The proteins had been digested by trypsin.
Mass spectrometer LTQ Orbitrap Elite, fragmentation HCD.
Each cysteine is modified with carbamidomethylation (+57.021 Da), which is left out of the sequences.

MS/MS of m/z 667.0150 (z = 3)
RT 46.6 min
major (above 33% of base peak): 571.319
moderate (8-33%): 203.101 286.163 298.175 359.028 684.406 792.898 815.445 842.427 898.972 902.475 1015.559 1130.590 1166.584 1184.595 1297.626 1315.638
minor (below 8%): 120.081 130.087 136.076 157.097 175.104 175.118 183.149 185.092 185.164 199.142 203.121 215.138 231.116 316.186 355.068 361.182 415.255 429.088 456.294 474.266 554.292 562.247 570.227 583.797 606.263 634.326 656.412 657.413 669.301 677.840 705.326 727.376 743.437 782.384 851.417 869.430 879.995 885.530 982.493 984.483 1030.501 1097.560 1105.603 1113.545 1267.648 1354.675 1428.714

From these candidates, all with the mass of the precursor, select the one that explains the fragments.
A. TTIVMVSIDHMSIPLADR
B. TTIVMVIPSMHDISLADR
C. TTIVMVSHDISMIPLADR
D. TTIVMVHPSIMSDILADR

(C)
Ion types: b and y; matched: 21 for A, 12 for B, 26 for C and 12 for D.

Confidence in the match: 0.99
Ion assignments:
| m/z | ion |
|---|---|
| 175.118 | y1 |
| 361.182 | y3 |
| 474.266 | y4 |
| 571.319 | y5 |
| 286.163 | y5++ |
| 684.406 | y6 |
| 815.445 | y7 |
| 902.475 | y8 |
| 1015.559 | y9 |
| 1130.590 | y10 |
| 1267.648 | y11 |
| 634.326 | y11++ |
| 1354.675 | y12 |
| 677.840 | y12++ |
| 727.376 | y13++ |
| 792.898 | y14++ |
| 842.427 | y15++ |
| 898.972 | y16++ |
| 203.101 | b2 |
| 316.186 | b3 |
| 415.255 | b4 |
| 984.483 | b9 |
| 1097.560 | b10 |
| 1184.595 | b11 |
| 1315.638 | b12 |
| 1428.714 | b13 |
| 554.292 | y5-NH3 |
| 185.092 | b2-H2O |
| 298.175 | b3-H2O |
| 1166.584 | b11-H2O |
| 583.797 | b11-H2O++ |
| 1297.626 | b12-H2O |
| 203.121 | int(VM-CO) |
| 215.138 | int(TI) |
| 231.116 | int(VM) |